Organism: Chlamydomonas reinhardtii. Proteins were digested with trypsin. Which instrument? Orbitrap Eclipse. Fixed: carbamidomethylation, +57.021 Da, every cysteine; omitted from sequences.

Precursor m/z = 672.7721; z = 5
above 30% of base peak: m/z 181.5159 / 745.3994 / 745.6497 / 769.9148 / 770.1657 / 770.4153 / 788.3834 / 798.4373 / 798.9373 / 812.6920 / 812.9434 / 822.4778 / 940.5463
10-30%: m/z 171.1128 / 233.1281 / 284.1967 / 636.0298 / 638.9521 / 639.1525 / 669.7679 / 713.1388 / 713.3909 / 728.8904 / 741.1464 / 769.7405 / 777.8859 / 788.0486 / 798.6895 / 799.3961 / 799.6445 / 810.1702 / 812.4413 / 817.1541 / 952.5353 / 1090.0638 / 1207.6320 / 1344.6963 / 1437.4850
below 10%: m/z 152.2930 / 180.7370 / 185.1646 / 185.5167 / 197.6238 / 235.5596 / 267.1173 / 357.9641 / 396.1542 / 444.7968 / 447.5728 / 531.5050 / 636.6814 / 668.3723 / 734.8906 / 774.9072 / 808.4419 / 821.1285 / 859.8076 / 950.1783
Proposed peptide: LGLVECLNHGLLHPYPVLHEKPGEVVAQIK
Match confidence: 60%
Neutral mass: 3358.824 Da
Assignments: b2+ (171.1128); b3+ (284.1967); b13++ (728.8904); y22+++ (821.1285); y15++ (822.4778); y9+ (940.5463); y25+++ (950.1783); y17++ (952.5353)